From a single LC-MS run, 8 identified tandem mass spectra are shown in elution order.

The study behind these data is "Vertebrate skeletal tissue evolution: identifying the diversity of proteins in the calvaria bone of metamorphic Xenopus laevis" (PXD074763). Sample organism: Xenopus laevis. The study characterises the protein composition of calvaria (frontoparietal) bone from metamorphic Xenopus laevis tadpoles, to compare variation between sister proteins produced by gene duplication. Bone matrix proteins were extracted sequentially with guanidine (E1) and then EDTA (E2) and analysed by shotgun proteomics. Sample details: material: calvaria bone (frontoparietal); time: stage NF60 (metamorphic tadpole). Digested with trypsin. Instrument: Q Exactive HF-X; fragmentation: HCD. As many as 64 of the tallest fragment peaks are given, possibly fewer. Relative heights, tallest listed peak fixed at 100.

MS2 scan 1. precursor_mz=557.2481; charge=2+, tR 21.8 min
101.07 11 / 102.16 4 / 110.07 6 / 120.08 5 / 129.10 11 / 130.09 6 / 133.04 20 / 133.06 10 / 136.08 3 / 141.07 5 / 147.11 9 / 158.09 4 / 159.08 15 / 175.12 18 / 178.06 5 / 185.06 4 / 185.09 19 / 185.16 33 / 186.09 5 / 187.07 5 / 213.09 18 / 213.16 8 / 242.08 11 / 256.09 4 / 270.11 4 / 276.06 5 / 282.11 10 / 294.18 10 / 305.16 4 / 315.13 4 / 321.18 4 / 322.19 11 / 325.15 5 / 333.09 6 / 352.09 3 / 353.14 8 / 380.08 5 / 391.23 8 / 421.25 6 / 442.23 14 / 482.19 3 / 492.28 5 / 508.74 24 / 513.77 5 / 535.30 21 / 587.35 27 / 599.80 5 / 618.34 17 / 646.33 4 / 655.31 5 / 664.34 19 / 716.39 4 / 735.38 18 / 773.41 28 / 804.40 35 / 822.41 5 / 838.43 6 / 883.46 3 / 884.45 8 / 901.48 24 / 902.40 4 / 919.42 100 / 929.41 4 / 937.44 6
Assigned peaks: 147.11 -> y1 +K | 321.18 -> y3 +SS | 618.34 -> y6 +PSI | 838.43 -> y8 +GY | 276.06 -> b2 +DC[+57.0215] | 333.09 -> b3 +G | 129.10 -> y1-H2O | 130.09 -> y1-NH3 | 133.04 -> imm(C(cam)) | 136.08 -> imm(Y)
Sequences that fit:
1. DC[+57.0215]GYPSISSK, 90%
Modifications: carbamidomethylation on C2
Molecular formula: C46H72N12O18S
Precursor mass error: +0.7 ppm
Matched intensity: 12%
Looks chimeric with: VIQGEPTLTR (2+), giving 175.12 -> y1 | 213.16 -> b2 | 587.35 -> y5 | 716.39 -> y6 | 773.41 -> y7 | 901.48 -> y8

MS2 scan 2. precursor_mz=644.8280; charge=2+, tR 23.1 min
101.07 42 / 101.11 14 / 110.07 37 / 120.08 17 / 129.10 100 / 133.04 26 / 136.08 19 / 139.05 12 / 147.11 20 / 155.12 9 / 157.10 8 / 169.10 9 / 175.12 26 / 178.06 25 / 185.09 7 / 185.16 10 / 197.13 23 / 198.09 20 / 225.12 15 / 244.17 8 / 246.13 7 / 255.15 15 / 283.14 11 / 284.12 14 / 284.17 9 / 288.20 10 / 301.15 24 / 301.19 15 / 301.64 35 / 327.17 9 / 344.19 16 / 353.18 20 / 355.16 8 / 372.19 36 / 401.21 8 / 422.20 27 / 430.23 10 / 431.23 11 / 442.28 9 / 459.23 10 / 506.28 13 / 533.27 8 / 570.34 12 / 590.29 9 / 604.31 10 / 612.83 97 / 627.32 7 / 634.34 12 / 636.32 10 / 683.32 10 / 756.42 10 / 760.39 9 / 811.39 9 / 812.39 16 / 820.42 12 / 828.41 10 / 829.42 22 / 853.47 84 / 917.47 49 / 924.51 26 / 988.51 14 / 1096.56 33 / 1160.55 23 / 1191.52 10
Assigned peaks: 175.12 -> y1 +R | 288.20 -> y2 +L | 506.28 -> y4 +AM[+15.9949] | 634.34 -> y5 +Q | 820.42 -> y6 +W | 917.47 -> y7 +P | 459.23 -> y7++ | 988.51 -> y8 +A | 1160.55 -> y10 +GD | 301.15 -> b3 +KGD | 372.19 -> b4 +A | 442.28 -> y4-CH4SO | 570.34 -> y5-CH4SO | 756.42 -> y6-CH4SO | 853.47 -> y7-CH4SO | 924.51 -> y8-CH4SO | 1096.56 -> y10-CH4SO | 169.10 -> b2-NH3 | 283.14 -> b3-H2O | 284.12 -> b3-NH3 | 355.16 -> b4-NH3 | 101.11 -> a1 | 344.19 -> a4 | 612.83 -> prec-CH4SO++ | 636.32 -> prec-NH3++ | 101.07 -> imm(Q)
Sequences that fit:
1. KGDAPWQAM[+15.9949]LR, 99%
Modifications: oxidation on M9
Molecular formula: C56H89N17O16S
Precursor mass error: +1.6 ppm
Matched intensity: 49%

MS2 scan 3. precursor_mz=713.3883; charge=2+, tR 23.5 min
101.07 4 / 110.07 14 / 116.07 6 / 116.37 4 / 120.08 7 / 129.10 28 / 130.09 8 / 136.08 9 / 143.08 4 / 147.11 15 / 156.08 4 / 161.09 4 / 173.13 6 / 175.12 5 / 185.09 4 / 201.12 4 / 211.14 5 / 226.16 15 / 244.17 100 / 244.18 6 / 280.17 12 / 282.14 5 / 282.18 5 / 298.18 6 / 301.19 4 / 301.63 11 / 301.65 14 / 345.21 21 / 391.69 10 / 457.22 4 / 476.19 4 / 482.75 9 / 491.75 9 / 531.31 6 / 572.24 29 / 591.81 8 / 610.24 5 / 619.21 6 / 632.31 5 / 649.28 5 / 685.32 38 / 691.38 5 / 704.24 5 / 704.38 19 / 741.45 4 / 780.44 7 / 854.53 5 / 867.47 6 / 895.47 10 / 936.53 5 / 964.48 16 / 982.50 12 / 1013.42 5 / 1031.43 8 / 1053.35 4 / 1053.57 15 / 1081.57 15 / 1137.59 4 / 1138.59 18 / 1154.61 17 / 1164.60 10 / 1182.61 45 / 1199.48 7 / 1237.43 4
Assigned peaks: 147.11 -> y1 +K | 244.17 -> y2 +P | 345.21 -> y3 +T | 531.31 -> y5 +SV | 741.45 -> y7 +PI | 854.53 -> y8 +I | 457.22 -> b4 | 572.24 -> b5 +D | 685.32 -> b6 +I | 391.69 -> b7++ +P | 895.47 -> b8 +I | 982.50 -> b9 +S | 491.75 -> b9++ | 1081.57 -> b10 +V | 1182.61 -> b11 +T | 591.81 -> b11++ | 129.10 -> y1-H2O | 130.09 -> y1-NH3 | 226.16 -> y2-H2O | 964.48 -> b9-H2O | 482.75 -> b9-H2O++ | 1164.60 -> b11-H2O | 867.47 -> a8 | 1053.57 -> a10 | 1154.61 -> a11 | 704.38 -> prec-H2O++ | 173.13 -> int. IS-CO | 201.12 -> int. IS | 211.14 -> int. IP | 280.17 -> int. PIS-H2O | 298.18 -> int. PIS
Sequences that fit:
1. RGNEDIPISVTPK, 99%
Modifications: none
Molecular formula: C61H104N18O21
Precursor mass error: -0.2 ppm
Matched intensity: 71%

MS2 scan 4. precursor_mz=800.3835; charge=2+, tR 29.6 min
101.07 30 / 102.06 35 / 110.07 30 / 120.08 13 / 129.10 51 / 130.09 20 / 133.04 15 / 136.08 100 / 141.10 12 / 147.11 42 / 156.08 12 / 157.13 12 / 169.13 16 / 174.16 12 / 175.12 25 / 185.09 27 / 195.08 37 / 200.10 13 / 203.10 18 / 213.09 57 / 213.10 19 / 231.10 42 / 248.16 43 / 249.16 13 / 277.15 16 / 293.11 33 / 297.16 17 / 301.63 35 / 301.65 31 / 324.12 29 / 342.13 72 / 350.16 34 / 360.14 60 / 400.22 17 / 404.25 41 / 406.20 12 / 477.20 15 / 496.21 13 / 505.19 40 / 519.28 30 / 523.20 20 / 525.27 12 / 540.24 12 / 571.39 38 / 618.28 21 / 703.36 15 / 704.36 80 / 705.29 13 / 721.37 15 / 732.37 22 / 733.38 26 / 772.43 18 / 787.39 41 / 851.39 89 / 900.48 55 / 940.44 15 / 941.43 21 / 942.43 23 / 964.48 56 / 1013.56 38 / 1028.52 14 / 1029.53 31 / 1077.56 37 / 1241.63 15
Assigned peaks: 147.11 -> y1 +K | 248.16 -> y2 +T | 404.25 -> y4 +GV | 519.28 -> y5 +D | 704.36 -> y7 +GQ | 851.39 -> y8 +M[+15.9949] | 964.48 -> y9 +I | 1077.56 -> y10 +L | 231.10 -> b2 +ET | 360.14 -> b3 +E | 523.20 -> b4 +Y | 129.10 -> y1-H2O | 130.09 -> y1-NH3 | 787.39 -> y8-CH4SO | 900.48 -> y9-CH4SO | 1013.56 -> y10-CH4SO | 213.09 -> b2-H2O | 342.13 -> b3-H2O | 505.19 -> b4-H2O | 618.28 -> b5-H2O | 102.06 -> a1 | 203.10 -> a2 | 249.16 -> int. YL-CO | 277.15 -> int. YL | 293.11 -> int. EY | 406.20 -> int. EYL | 101.07 -> imm(Q) | 136.08 -> imm(Y)
Sequences that fit:
1. ETEYLIM[+15.9949]GQDGVTK, 99%
Modifications: oxidation on M7
Molecular formula: C68H110N16O26S
Precursor mass error: +1.7 ppm
Matched intensity: 62%

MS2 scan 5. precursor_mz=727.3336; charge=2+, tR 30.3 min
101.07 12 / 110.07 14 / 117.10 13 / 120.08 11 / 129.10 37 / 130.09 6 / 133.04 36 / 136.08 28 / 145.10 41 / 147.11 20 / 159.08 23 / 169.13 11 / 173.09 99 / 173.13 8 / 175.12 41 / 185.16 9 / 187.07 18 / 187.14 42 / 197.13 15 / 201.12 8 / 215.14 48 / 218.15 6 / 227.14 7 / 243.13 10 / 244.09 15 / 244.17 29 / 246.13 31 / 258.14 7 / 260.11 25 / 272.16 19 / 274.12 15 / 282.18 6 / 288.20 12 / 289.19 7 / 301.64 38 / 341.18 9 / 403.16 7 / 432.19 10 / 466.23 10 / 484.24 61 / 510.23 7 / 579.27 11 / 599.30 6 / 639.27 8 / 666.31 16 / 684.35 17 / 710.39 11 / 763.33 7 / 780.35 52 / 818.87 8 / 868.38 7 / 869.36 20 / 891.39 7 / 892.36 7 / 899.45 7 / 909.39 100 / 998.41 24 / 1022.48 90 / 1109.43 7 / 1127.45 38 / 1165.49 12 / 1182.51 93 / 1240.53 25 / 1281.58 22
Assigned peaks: 175.12 -> y1 +R | 288.20 -> y2 +L | 579.27 -> y4 +C[+57.0215]M | 666.31 -> y5 +S | 780.35 -> y6 +N | 909.39 -> y7 +E | 1022.48 -> y8 +I | 1182.51 -> y9 +C[+57.0215] | 1281.58 -> y10 +V | 173.09 -> b2 +TA | 272.16 -> b3 +V | 432.19 -> b4 +C[+57.0215] | 763.33 -> y6-NH3 | 891.39 -> y7-H2O | 892.36 -> y7-NH3 | 1165.49 -> y9-NH3 | 145.10 -> a2 | 244.17 -> a3 | 243.13 -> int. IE | 244.09 -> int. EN | 246.13 -> int. C[+57.0215]I-CO | 260.11 -> int. VC[+57.0215] | 274.12 -> int. C[+57.0215]I | 403.16 -> int. C[+57.0215]IE | 133.04 -> imm(C(cam))
Sequences that fit:
1. TAVC[+57.0215]IENSC[+57.0215]MLR, 99%
Modifications: carbamidomethylation on C4 and carbamidomethylation on C9
Molecular formula: C57H100N18O20S3
Precursor mass error: +0.2 ppm
Matched intensity: 55%
Looks chimeric with: TLIEETEEGYDR (2+), giving 215.14 -> b2 | 510.23 -> y4 | 639.27 -> y5 | 869.36 -> y7 | 998.41 -> y8 | 1127.45 -> y9 | 1240.53 -> y10

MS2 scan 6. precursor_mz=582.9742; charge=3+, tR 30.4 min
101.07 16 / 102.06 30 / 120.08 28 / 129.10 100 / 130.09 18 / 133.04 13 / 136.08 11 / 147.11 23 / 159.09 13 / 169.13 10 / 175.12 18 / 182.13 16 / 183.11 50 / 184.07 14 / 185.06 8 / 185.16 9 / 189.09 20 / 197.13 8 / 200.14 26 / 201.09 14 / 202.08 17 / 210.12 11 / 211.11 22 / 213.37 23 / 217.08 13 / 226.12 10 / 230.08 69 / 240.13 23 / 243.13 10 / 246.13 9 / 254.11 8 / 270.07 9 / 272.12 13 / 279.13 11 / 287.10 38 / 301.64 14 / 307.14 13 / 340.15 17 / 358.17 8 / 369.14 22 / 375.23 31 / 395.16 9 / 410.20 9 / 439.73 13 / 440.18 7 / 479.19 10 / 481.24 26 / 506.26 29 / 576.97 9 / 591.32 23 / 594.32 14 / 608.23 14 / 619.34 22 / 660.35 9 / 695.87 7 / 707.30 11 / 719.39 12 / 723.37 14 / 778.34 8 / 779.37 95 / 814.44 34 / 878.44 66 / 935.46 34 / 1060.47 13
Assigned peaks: 147.11 -> y1 +K | 878.44 -> y7 | 439.73 -> y7++ | 660.35 -> y11++ | 695.87 -> y12++ +A | 129.10 -> y1-H2O | 130.09 -> y1-NH3 | 814.44 -> y7-CH4SO | 210.12 -> b2-H2O | 211.11 -> b2-NH3 | 340.15 -> b3-NH3 | 410.20 -> b4-H2O | 481.24 -> b5-H2O | 594.32 -> b6-H2O | 723.37 -> b7-H2O | 101.07 -> a1 | 200.14 -> a2 | 576.97 -> prec-H2O+++ | 254.11 -> int. EAA-H2O | 272.12 -> int. EAA | 102.06 -> imm(E) | 159.09 -> imm(W)
Sequences that fit:
1. QVEAALEKPTIM[+15.9949]SWK, 90%
Modifications: oxidation on M12
Molecular formula: C78H127N19O24S
Precursor mass error: -0.8 ppm
Matched intensity: 38%

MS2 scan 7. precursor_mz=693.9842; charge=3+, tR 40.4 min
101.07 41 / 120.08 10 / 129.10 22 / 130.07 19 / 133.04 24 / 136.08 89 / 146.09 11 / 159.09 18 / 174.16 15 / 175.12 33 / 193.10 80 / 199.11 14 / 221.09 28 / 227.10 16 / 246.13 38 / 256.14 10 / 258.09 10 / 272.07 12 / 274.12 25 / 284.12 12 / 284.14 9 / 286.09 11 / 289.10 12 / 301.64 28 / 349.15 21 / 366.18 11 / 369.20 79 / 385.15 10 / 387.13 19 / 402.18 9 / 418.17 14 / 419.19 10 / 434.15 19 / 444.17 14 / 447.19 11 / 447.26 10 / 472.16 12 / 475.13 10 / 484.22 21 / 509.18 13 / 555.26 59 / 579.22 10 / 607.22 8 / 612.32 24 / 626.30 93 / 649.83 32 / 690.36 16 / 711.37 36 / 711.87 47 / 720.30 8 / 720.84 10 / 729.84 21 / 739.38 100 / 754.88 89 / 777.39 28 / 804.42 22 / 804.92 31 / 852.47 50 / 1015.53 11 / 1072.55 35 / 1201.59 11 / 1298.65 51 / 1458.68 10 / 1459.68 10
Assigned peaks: 175.12 -> y1 +R | 369.20 -> y3 +GH | 484.22 -> y4 +D | 555.26 -> y5 +A | 626.30 -> y6 +A | 739.38 -> y7 +L | 852.47 -> y8 +I | 1015.53 -> y9 +Y | 1072.55 -> y10 +G | 1201.59 -> y11 +E | 1298.65 -> y12 +P | 649.83 -> y12++ | 1458.68 -> y13 +C[+57.0215] | 729.84 -> y13++ | 221.09 -> b2 +GY | 349.15 -> b3 +Q | 509.18 -> b4 +C[+57.0215] | 720.84 -> y13-H2O++ | 777.39 -> y14-H2O++ | 193.10 -> a2 | 199.11 -> int. PE-CO | 227.10 -> int. PE | 246.13 -> int. C[+57.0215]I-CO | 258.09 -> int. C[+57.0215]P | 274.12 -> int. C[+57.0215]I | 284.12 -> int. PEG | 289.10 -> int. QC[+57.0215] | 387.13 -> int. C[+57.0215]PE | 402.18 -> int. QC[+57.0215]I | 434.15 -> int. C[+57.0215]IC[+57.0215] | 447.19 -> int. PEGY | 447.26 -> int. GYIL | 101.07 -> imm(Q) | 133.04 -> imm(C(cam)) | 136.08 -> imm(Y) | 1459.68 -> y13 13C
Sequences that fit:
1. GYQC[+57.0215]IC[+57.0215]PEGYILAADGHR, 99%
Modifications: carbamidomethylation on C4 and carbamidomethylation on C6
Molecular formula: C89H134N26O28S2
Precursor mass error: +0.3 ppm
Matched intensity: 68%

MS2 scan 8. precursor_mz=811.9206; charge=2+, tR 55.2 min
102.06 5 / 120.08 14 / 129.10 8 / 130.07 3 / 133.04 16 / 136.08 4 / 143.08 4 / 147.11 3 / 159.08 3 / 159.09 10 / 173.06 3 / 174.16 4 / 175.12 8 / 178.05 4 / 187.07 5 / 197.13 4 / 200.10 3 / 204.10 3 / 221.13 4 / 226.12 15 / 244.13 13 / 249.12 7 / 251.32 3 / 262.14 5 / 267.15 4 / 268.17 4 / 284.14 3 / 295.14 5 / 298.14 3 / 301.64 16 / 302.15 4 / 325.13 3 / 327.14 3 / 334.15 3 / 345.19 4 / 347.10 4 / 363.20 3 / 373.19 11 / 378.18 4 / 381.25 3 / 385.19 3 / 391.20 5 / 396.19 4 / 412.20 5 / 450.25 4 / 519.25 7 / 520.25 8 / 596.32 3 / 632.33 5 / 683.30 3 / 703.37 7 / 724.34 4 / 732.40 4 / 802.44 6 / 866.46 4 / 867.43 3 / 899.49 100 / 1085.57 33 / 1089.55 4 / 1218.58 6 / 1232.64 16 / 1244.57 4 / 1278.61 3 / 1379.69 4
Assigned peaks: 175.12 -> y1 +R | 519.25 -> y4 +SQE | 632.33 -> y5 +I | 703.37 -> y6 +A | 802.44 -> y7 +V | 899.49 -> y8 +P | 450.25 -> y8++ | 1085.57 -> y9 +W | 1232.64 -> y10 +F | 143.08 -> b2 +AA | 244.13 -> b3 +T | 391.20 -> b4 +F | 724.34 -> b6 +FW | 226.12 -> b3-H2O | 373.19 -> b4-H2O | 520.25 -> b5-H2O | 363.20 -> a4 | 197.13 -> int. PV | 221.13 -> int. TF-CO | 249.12 -> int. TF | 267.15 -> int. FF-CO | 268.17 -> int. PVA | 284.14 -> int. WP | 295.14 -> int. FF | 334.15 -> int. FW | 378.18 -> int. TFF-H2O | 381.25 -> int. PVAI | 396.19 -> int. TFF | 102.06 -> imm(E) | 120.08 -> imm(F) | 159.09 -> imm(W)
Sequences that fit:
1. AATFFWPVAISQER, 99%
Modifications: none
Molecular formula: C77H111N19O20
Precursor mass error: +0.8 ppm
Matched intensity: 68%